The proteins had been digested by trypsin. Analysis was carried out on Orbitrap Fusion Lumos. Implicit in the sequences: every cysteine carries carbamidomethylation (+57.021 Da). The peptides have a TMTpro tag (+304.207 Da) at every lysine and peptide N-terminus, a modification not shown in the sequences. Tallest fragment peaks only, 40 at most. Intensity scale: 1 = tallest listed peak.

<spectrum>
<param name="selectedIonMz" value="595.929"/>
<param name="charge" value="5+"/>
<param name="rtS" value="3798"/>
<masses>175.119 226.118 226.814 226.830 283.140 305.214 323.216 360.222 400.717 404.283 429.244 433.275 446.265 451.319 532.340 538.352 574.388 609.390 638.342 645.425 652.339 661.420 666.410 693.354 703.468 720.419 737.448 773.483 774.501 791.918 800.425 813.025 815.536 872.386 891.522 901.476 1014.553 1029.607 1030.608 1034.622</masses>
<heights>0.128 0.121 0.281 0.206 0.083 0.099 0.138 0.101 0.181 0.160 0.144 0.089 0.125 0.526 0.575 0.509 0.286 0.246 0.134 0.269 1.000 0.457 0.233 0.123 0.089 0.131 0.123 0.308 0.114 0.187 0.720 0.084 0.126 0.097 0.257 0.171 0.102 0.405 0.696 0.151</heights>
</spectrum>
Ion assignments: 451.319 [y1 +K]; 538.352 [y2 +S]; 666.410 [y4 +AG]; 891.522 [y6 +PQ]; 446.265 [y6++]; 720.419 [b4]; 429.244 [b5++ +H]; 652.339 [b9++]; 791.918 [b12-H2O++]; 305.214 [intact tag]
Shortlist:
#1 SQTVHFQGNPVTVANSIPQAGSK: 90%
Chemical formula: C118[13C]14H213N33[15N]4O40
Explained intensity: 32%
Bonds covered: 7 of 22
Residues the ladder does not order: S1-V4, F6-N9, P10-I17, P18-Q19, A20-G21
Likely interfering peptide: GAVIQLTPQTEAVR, charge 3, m/z 596.35; its peaks: 175.119 [y1]; 433.275 [b2]; 532.340 [b3]; 645.425 [b4]; 773.483 [b5]; 800.425 [y7]; 901.476 [y8]; 1014.553 [y9]